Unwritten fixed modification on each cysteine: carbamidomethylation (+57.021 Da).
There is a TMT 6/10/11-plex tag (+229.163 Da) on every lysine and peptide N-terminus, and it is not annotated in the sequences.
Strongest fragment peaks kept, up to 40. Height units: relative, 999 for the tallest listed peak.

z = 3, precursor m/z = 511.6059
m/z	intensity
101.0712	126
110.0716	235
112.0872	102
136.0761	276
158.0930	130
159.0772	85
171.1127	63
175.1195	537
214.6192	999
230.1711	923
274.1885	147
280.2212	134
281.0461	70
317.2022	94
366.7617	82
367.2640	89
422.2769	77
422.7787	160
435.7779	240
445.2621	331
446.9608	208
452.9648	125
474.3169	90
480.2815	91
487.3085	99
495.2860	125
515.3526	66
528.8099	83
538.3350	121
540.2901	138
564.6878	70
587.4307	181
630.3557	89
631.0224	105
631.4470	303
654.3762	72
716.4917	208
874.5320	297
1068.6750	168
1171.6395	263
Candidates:
* SQYSGQLHEVR (99%)
Chemical formula: C63[13C]4H106N19[15N]O21
Share of listed intensity explained: 39%
Taxon: Homo sapiens
Precursor neutral mass: 1531.796 Da
Residues whose order the peaks leave open: Y3-L7, H8-E9
Ions assigned:
- whole tag, 230.1711
- y1, 175.1195
- b2, 445.2621
- imm. Y, 136.0761
- imm. H, 110.0716
- y2, 274.1885
- y4, 540.2901
- y1-NH3, 158.0930
- imm. Q, 101.0712
- imm. R-NH3, 112.0872
- b1, 317.2022

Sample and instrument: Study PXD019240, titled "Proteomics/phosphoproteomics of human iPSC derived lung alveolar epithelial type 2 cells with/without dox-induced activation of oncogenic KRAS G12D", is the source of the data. Organism: Homo sapiens. Protease used: trypsin. The spectra were recorded on Q Exactive HF-X. Fragment m/z values are singly charged equivalents where a charge could be assigned, and as recorded otherwise.